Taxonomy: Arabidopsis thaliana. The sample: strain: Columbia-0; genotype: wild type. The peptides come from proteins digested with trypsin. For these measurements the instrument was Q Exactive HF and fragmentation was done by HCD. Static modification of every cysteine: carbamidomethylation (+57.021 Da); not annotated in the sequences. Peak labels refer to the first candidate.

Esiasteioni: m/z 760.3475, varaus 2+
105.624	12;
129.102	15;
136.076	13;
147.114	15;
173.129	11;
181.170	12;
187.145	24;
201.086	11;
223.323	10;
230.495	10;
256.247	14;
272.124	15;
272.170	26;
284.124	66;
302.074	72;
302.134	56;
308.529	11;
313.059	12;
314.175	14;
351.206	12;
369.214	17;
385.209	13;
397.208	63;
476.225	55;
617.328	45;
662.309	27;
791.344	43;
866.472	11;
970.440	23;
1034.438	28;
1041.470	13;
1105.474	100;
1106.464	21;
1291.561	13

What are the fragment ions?
272.170 is y2, 476.225 is y4, 662.309 is y5, 791.344 is y6, 1034.438 is y8, 1105.474 is y9, 201.086 is b2, 302.134 is b3, 970.440 is y8-CH4SO, 1041.470 is y9-CH4SO, 284.124 is b3-H2O, 397.208 is b4-H2O

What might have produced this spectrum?
  EATIANEEWGM[Oxidation]PR: 0.99

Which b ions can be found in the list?
b2 and b3.

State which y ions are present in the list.
y2, y4, y5, y6, y8 and y9.

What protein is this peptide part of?
(thale cress) hypothetical protein (AT9943_LOCUS8482, A0A7G2EDQ6), residues 206 to 218; number of other genes with the same peptide: 3.